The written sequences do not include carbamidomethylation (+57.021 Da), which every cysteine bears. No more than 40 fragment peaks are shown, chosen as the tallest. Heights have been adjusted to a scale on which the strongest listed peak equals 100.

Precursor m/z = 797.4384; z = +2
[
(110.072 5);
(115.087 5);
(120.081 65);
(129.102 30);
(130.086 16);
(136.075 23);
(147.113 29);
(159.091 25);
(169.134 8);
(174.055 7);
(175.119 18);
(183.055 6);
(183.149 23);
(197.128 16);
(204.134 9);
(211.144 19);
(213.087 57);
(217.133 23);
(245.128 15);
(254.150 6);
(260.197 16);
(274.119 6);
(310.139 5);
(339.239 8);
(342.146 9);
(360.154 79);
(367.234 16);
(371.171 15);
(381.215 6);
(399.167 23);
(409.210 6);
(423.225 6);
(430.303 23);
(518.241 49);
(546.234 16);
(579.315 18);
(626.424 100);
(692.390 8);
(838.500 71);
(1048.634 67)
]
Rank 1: FPDWPIPDPVGLLK, firm
Modifications: none
Monoisotopic mass: 1592.8603 Da
Matched intensity: 88%
Cleavages seen: 8 of 13
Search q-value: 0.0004
Marked peaks: 147.113 -> y1, 260.197 -> y2, 430.303 -> y4, 626.424 -> y6, 838.500 -> y8, 1048.634 -> y10, 245.128 -> b2, 360.154 -> b3, 546.234 -> b4, 129.102 -> y1-H2O, 130.086 -> y1-NH3, 342.146 -> b3-H2O, 217.133 -> a2, 518.241 -> a4, 169.134 -> PV-CO internal, 183.149 -> PI-CO internal, 197.128 -> PV internal, 211.144 -> PI internal, 213.087 -> PD internal, 254.150 -> PVG internal, 310.139 -> PDP internal, 367.234 -> PVGL internal, 399.167 -> PDW internal, 409.210 -> PDPV internal, 423.225 -> PIPD internal, 579.315 -> PDPVGL internal, 120.081 -> imm. F, 159.091 -> imm. W

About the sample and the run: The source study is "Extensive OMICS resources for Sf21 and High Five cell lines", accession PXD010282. The study's record names Spodoptera frugiperda and Trichoplusia ni. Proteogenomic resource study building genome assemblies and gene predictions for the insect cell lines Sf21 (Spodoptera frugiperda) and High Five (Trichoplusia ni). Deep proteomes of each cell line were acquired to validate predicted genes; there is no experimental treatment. Digestion: trypsin. Fragment peaks have been charge-reduced to 1+ wherever their charge could be determined.